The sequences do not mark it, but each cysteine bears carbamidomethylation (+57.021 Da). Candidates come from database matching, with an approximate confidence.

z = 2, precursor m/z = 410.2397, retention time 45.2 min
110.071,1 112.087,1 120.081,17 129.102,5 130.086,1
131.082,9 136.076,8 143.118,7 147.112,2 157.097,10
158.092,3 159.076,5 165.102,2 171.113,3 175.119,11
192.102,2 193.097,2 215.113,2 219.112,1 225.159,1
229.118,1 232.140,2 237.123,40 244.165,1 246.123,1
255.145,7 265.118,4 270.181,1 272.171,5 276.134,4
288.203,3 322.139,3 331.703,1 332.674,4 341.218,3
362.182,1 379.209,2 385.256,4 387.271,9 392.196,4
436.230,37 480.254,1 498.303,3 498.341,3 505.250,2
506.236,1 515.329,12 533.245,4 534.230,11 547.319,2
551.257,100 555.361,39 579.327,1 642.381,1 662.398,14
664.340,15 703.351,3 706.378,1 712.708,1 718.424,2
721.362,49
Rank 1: TYGIIPR, 99%
Chemical formula: C38H62N10O10; Error: -0.2 ppm; Bonds covered: 6 of 6; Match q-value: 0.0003; Source protein: Vacuolar sorting protein VPS33/slp1 (Sec1 family) (A0A0F7SHA6); Residues: 193-199; Species: Phaffia rhodozyma; Measured neutral mass: 818.465 Da; Order not shown by the fragments: none
Ion assignments: R-NH3 immonium (112.087), Y immonium (136.076), y1-NH3 (158.092), y1 (175.119), a2 (237.123), y2-NH3 (255.145), b2 (265.118), y2 (272.171), b3 (322.139), y3 (385.256), y4 (498.341), y5 (555.361), y6 (718.424)

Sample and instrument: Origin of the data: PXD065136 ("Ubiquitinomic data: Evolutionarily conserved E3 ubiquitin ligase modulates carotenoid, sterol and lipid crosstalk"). Species: Phaffia rhodozyma. Sample conditions: strain: CBS 6938; material: cells; time: 12 h culture; extract: K-ε-GG ubiquitin remnant peptide enrichment. Protease for the digest: trypsin. The peptide ions were fragmented by HCD; the mass spectrometer was Q Exactive HF-X.